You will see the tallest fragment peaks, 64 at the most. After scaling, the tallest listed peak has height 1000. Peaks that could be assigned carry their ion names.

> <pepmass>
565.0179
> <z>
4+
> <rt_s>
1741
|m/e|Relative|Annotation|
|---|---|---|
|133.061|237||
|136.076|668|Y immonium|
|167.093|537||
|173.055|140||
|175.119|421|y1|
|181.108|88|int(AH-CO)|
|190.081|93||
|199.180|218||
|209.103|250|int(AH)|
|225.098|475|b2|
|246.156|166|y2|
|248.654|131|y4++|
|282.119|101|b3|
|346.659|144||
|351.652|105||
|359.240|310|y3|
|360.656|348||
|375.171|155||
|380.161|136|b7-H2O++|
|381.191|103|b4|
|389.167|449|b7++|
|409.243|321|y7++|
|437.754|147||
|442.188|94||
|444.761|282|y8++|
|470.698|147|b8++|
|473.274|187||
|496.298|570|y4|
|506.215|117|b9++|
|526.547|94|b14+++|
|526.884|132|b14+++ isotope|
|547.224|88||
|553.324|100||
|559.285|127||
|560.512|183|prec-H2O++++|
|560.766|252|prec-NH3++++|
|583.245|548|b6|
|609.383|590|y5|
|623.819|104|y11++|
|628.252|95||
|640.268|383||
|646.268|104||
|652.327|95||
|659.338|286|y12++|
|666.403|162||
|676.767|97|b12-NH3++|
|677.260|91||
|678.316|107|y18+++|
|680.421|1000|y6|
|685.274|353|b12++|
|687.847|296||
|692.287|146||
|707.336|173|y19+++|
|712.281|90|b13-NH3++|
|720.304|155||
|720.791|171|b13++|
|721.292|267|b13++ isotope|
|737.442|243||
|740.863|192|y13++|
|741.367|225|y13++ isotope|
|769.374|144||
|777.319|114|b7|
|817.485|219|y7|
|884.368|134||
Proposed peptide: HSGVSDH(cam)YAENDAHALHLAR
Estimated probability: 30%
Could also be: HSGVSD(cam)HYAENDAHALHLAR - 20%; HSGVSDHYAEND(cam)AHALHLAR - 10%; HSGVSDHYAE(cam)NDAHALHLAR - 5%
Too few site-determining ions to place the modification firmly.

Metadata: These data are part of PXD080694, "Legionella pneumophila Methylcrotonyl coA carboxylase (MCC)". The study covers Legionella pneumophila subsp. pneumophila and Legionella pneumophila subsp. pneumophila str. Philadelphia 1. Protein cleavage by trypsin. Acquired on Orbitrap Exploris 240.